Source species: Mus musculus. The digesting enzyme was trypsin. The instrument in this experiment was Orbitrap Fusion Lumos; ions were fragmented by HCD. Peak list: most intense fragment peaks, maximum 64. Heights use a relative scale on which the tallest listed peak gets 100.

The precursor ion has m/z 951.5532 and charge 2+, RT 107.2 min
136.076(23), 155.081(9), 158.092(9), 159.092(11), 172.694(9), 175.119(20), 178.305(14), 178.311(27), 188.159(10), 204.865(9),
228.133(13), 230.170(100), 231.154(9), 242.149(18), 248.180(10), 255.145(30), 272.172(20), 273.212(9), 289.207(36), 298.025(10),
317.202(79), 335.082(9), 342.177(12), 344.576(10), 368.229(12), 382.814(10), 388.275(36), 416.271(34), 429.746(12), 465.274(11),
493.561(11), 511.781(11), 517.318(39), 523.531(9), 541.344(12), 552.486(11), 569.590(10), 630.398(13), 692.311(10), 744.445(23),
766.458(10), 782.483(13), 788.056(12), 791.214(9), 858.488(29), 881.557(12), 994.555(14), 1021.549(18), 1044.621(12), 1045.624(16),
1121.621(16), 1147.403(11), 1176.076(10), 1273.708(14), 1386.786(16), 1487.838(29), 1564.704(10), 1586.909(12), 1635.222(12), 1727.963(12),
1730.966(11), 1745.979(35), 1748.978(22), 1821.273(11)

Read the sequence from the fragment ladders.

The precursor at m/z 951.5532 with charge 2+ has a neutral mass of 1901.092 Da.

y ions, from the C-terminus, starting at water plus a proton (19.018):
y1 175.119: +156.101 = R
y2 272.172: +97.053 = P
y? 541.344: +269.172 = a gap, perhaps L/I + R
y? 782.483: +241.139 = a gap, perhaps L/I + Q
y? 881.557: +99.074 = V
y? 1044.621: +163.064 = Y
Delta mass, final y ion to intact peptide (MH+): 857.48 = a gap of unknown composition

The b series goes from the N-terminus, and its starting value is a proton (1.007):
b1 317.202: +316.195 = S with the terminal +229.16
b2 416.271: +99.069 = V
b3 517.318: +101.047 = T
b4 630.398: +113.080 = L/I
b5 744.445: +114.047 = N
b6 858.488: +114.043 = N
b7 1021.549: +163.061 = Y

Combined: (tmt)-SVTLNNYV[241.139][269.172]PR. These steps give only the mass of each gap. L = Leu or Ile.

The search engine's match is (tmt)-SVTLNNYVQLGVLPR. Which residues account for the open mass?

241.139 = QL (calculated 241.143)
269.172 = GVL (calculated 269.174)
Its calculated mass is 1901.094 Da, and the precursor gives 1901.092.

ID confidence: almost certain
Matched peaks: Y immonium (136.076), y1-NH3 (158.092), y1 (175.119), internal LN (228.133), whole tag (230.170), internal QL (242.149), y2-NH3 (255.145), y2 (272.172), a1 (289.207), b1 (317.202), internal LNN (342.177), y3-NH3 (368.229), a2 (388.275), b2 (416.271), b3 (517.318), y5 (541.344), b4 (630.398), b5 (744.445), y7 (782.483), b6 (858.488), y8 (881.557), b7 (1021.549), y9 (1044.621)